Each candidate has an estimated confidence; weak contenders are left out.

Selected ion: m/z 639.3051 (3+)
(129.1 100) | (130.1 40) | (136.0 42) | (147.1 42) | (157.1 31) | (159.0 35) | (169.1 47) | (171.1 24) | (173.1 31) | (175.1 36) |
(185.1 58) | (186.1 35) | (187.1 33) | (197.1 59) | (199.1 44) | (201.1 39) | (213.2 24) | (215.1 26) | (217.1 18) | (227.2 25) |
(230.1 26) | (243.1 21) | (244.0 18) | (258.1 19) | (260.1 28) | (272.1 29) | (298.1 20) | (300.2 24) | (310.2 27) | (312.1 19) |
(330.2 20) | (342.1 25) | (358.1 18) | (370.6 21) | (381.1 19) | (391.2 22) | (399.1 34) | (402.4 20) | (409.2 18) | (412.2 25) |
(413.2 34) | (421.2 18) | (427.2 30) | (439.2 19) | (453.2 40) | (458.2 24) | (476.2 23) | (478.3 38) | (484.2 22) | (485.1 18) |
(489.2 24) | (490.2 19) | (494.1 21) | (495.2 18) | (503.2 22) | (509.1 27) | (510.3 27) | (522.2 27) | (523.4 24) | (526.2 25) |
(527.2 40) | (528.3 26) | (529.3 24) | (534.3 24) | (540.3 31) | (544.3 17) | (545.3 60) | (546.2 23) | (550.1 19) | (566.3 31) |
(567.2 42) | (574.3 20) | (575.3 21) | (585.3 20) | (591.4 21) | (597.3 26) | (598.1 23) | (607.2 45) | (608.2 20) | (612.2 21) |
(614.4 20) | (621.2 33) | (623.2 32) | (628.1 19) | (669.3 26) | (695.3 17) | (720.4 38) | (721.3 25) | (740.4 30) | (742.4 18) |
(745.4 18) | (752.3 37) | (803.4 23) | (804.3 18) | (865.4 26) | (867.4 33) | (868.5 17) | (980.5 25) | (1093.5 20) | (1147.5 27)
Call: AGKPVICAT(+79.97)QM(+15.99)LESMIK - very strong
Mods: phosphorylation on T9 and oxidation on M11
Elemental formula: C78H139N20O27PS3
Backbone bonds with an ion: 10 of 16
Stretches of unproven order: A1-V5, T9-Q10, L12-E13
Assignments: 147.1 y1+ | 227.2 b5++ | 243.1 y2-NH3+ | 260.1 y2+ | 370.6 b8++ | 391.2 y3+ | 412.2 b9-H3PO4++ | 453.2 b5+ | 478.3 y4+ | 566.3 b6+ | 669.3 b7+ | 720.4 y6+ | 740.4 b8+ | 867.4 y7+ | 868.5 y7+ iso1

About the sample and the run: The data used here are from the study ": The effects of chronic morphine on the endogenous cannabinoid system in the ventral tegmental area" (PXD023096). The sample was prepared from Rattus norvegicus. The study asks how repeated (sustained) morphine exposure alters the endogenous cannabinoid system in the rat ventral tegmental area. Ventral tegmental area tissue from rats given morphine or saline twice daily for five days was compared by label-free proteomics: eight rats, each lane cut into seven gel slices. Ventral tegmental area tissue was lysed in RIPA buffer; 100 µg protein was run on SDS-PAGE, each lane cut into 7 slices, in-gel trypsin digested and C18 desalted. NanoLC-ESI-MS/MS in positive mode on an Orbitrap Fusion Lumos; label-free quantification in Progenesis QI. Sample conditions: strain: Sprague Dawley; material: ventral tegmental area tissue; extract: RIPA lysate, SDS-PAGE in-gel trypsin digest. What were the spectra measured on? Orbitrap Fusion Lumos. Fragments were measured at unit resolution, so match them within 0.5 m/z.